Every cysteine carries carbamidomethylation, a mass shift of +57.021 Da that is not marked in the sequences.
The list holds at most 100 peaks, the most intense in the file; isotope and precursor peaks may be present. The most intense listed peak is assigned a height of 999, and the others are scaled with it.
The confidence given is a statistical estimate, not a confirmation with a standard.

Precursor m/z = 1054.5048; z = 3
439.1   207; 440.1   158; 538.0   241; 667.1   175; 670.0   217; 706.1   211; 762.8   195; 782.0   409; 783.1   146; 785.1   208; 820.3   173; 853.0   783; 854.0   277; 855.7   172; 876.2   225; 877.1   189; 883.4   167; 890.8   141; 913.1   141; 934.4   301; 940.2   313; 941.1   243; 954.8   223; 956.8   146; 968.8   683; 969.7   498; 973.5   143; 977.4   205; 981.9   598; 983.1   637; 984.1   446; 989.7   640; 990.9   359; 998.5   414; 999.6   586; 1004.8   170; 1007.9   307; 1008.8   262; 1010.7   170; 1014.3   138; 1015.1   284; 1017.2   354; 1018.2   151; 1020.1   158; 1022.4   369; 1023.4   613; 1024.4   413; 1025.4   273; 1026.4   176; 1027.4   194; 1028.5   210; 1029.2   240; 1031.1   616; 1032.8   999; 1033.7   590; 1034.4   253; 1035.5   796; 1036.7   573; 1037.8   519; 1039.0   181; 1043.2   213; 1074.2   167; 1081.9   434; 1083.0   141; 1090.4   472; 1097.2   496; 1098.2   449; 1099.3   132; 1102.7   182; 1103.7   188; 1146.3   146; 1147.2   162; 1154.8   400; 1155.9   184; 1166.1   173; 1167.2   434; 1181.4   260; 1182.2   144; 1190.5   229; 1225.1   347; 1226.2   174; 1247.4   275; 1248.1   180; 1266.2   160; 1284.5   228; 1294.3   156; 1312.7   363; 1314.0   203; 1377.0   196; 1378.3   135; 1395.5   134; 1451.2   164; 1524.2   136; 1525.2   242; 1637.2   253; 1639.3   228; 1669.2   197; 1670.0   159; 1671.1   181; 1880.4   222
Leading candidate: KIEDAIDQAIQWLDNNQLAEADEFEDK 99%
Precursor error: +2.8 ppm | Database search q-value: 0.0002 | Precursor neutral mass: 3160.493 Da | Residues whose order the peaks leave open: K1-I6, A9-I10, L18-A19, F24-K27
Peak assignments:
| m/z | ion |
|---|---|
| 538.0 | y4 |
| 667.1 | y5 |
| 782.0 | y6 |
| 853.0 | y7 |
| 981.9 | y8 |
| 1166.1 | y10 |
| 1294.3 | y11 |
| 1637.2 | y14 |
| 968.8 | y16^2 |
| 1032.8 | y17^2 |
| 670.0 | b6 |
| 785.1 | b7 |
| 913.1 | b8 |
| 1097.2 | b10 |
| 706.1 | b12^2 |
| 762.8 | b13^2 |
| 1639.3 | b14 |
| 820.3 | b14^2 |
| 934.4 | b16^2 |
| 998.5 | b17^2 |
| 1090.4 | b19^2 |
| 1154.8 | b20^2 |
| 1190.5 | b21^2 |
| 1248.1 | b22^2 |
| 1312.7 | b23^2 |
| 1181.4 | b21-18^2 |
| 1377.0 | b24-18^2 |
| 783.1 | y6 iso1 |
| 854.0 | y7 iso1 |

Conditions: The digestion used trypsin. Note that fragmentation was by CID. Fragment tolerance: 0.5 m/z.